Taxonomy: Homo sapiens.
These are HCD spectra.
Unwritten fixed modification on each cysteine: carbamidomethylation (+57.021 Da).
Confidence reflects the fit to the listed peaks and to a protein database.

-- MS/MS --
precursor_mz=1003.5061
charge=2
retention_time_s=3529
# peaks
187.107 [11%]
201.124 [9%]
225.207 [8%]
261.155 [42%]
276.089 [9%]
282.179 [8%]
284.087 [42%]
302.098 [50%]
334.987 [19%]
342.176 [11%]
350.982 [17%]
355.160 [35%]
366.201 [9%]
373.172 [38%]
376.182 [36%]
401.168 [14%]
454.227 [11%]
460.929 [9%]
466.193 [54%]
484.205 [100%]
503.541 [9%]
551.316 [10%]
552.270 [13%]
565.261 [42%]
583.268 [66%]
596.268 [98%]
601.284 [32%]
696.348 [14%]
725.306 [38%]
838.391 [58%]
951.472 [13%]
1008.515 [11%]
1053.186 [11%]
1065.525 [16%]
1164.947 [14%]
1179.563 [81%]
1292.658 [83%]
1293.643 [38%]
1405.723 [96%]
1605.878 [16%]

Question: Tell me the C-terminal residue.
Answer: It is lysine (K).

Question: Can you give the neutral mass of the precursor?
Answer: Evaluating 2 × (m/z − 1.00728) gives 2004.998 Da.

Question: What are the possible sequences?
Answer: EGDVTVILNNLLEGYDNK
Posterior probability: 99%

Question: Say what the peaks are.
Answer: y2 261.155, y3 376.182, y5 596.268, y6 725.306, y7 838.391, y8 951.472, y9 1065.525, y10 1179.563, y11 1292.658, y12 1405.723, y14 1605.878, b3 302.098, b4 401.168, b6 601.284, b3-H2O 284.087, b5-H2O 484.205, b6-H2O 583.268, b7-H2O 696.348, a4 373.172, int VT 201.124, int LNN 342.176

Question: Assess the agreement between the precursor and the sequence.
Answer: The mass error is -1.4 ppm, as the calculated m/z is 1003.5075.